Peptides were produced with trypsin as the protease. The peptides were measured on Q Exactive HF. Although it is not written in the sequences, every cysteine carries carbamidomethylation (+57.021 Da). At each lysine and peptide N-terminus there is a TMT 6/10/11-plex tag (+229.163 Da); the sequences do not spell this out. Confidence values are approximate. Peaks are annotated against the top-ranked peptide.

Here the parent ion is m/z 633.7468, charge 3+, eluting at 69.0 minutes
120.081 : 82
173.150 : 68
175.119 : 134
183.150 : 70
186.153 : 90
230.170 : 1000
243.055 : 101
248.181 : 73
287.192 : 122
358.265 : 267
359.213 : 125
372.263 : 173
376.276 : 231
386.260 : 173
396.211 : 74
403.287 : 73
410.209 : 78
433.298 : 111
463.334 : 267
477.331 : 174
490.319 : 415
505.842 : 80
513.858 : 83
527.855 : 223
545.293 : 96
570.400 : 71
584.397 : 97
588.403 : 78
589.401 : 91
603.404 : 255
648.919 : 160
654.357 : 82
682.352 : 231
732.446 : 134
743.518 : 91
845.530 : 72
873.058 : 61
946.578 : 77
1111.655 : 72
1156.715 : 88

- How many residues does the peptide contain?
  It contains 12 residues.

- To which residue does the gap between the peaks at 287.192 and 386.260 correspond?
  The match is valine (V): gap 99.068, residue mass 99.068.

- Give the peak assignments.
  376.276 = y1 +K, 433.298 = y2 +G, 490.319 = y3 +G, 603.404 = y4 +L, 732.446 = y5 +E, 845.530 = y6 +L, 946.578 = y7 +T, 1156.715 = y9 +PI, 287.192 = b1 +G, 386.260 = b2 +V, 743.518 = b3 +K, 372.263 = b3++, 477.331 = b5++ +PI, 527.855 = b6++ +T, 584.397 = b7++ +L, 648.919 = b8++ +E, 358.265 = a2, 230.170 = intact tag

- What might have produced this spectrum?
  {"GVKPITLELGGK": "very high, 99%"}

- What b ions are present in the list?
  b1, b2, b3, b5, b6, b7 and b8.

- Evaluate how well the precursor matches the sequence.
  The calculated m/z comes out at 633.7464, for an error of +0.7 ppm.

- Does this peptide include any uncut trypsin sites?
  No missed cleavages.

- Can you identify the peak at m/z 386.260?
  The m/z 386.260 peak is b2, meaning the first 2 residues (GV), charge 1+.